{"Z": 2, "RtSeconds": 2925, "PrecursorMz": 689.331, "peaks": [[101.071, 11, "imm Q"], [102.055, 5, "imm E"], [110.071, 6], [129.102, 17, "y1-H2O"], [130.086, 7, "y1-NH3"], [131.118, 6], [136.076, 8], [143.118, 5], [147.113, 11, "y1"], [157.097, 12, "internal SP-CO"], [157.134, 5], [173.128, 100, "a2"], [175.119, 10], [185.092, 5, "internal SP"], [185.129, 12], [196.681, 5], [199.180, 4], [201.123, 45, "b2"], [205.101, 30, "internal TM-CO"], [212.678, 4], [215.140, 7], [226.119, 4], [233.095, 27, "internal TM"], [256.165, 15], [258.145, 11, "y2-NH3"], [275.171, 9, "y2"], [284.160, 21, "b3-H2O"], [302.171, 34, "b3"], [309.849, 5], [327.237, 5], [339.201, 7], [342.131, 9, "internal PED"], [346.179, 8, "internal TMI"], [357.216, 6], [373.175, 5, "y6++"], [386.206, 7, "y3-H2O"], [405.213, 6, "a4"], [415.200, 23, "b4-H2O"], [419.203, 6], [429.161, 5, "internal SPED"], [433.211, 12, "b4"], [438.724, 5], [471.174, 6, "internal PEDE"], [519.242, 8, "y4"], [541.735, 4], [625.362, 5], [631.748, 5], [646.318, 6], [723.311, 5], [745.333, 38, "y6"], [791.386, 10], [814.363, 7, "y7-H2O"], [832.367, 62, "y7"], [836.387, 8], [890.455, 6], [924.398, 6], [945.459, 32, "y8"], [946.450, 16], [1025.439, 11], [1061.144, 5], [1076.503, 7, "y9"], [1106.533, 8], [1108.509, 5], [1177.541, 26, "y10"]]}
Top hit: TVTMISPEDEQK (0.99)
PTMs: none
Molecular formula: C57H96N14O23S
Calculated mass: 1376.6493 Da
Cleavages seen: 8 of 11

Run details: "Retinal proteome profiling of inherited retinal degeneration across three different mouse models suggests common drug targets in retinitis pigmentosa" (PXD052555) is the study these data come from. Taxonomy: Mus musculus. Protein digestion was performed with trypsin. The instrument in this experiment was Q Exactive; ions were fragmented by HCD.